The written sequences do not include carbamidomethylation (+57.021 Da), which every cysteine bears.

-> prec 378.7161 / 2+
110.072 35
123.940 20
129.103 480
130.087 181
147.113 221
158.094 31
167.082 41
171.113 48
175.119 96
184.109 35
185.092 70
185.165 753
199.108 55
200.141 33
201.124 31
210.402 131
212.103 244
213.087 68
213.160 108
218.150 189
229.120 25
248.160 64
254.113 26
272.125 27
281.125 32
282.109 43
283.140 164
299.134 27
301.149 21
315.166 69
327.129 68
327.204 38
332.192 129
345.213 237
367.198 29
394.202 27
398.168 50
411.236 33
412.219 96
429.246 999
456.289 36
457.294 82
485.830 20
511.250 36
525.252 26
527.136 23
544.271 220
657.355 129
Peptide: VLDPNAK
Match confidence: very strong
Chemical formula: C33H57N9O11
Monoisotopic mass: 755.4178 Da
Cleavages seen: 6 of 6
Order taken from the database: none
Fragment matches: 129.103 y1-H2O, 130.087 y1-NH3, 147.113 y1, 184.109 PN-CO internal, 185.092 DP-CO internal, 185.165 a2, 200.141 y2-H2O, 201.124 y2-NH3, 212.103 PN internal, 213.087 DP internal, 213.160 b2, 218.150 y2, 229.120 LD internal, 283.140 PNA internal, 315.166 y3-NH3, 327.129 DPN internal, 332.192 y3, 398.168 DPNA internal, 411.236 y4-H2O, 412.219 y4-NH3, 429.246 y4, 544.271 y5, 657.355 y6

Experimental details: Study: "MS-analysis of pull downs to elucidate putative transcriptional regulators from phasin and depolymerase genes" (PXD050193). The sample under study is from Cupriavidus necator H16. The sample: strain: Re2058/pCB113 (derived from H16); material: promoter pull-down eluate from crude protein extract; medium: mineral salts medium with canola oil and urea; treatment: promoter DNA pull-down. Cleaved with trypsin. The mass spectrometer was Q Exactive HF. Note that fragments of known charge are reported as if singly charged.